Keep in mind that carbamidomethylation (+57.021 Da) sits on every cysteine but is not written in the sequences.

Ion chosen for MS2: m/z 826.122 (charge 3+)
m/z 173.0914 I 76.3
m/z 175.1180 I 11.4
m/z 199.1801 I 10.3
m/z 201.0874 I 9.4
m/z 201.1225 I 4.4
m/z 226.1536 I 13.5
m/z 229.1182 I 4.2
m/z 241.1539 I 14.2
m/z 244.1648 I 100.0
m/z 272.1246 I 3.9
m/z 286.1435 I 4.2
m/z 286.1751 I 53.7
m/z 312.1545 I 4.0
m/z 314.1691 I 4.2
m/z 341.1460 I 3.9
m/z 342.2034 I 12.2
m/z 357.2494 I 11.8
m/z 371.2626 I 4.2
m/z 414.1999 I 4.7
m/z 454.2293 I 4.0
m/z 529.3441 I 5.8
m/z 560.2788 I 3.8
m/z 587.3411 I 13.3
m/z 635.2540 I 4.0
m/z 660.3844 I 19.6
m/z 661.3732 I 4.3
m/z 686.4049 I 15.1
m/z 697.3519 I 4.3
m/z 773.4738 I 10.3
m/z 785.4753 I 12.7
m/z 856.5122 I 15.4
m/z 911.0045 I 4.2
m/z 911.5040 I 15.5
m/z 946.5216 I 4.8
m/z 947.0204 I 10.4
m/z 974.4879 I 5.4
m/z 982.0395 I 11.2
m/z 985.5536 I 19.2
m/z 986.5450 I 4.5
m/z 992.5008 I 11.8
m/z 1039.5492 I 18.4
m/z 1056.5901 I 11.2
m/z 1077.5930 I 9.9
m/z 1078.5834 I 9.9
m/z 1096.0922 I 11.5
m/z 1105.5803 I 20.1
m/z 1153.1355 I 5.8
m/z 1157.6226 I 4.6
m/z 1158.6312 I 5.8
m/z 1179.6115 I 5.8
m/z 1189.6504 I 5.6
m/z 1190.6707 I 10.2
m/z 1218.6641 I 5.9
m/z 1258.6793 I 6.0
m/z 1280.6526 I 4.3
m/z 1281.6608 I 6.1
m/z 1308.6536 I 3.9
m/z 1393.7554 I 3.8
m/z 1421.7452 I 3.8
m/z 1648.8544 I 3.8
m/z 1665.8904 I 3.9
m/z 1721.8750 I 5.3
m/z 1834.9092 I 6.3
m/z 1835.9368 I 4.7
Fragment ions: none
What it could be: no reliable match
Neutral mass: 2475.344 Da

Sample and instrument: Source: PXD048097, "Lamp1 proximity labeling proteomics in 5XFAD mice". organism=Mus musculus. enzyme=trypsin. Peptides were fragmented with HCD and the spectra were recorded on Q Exactive.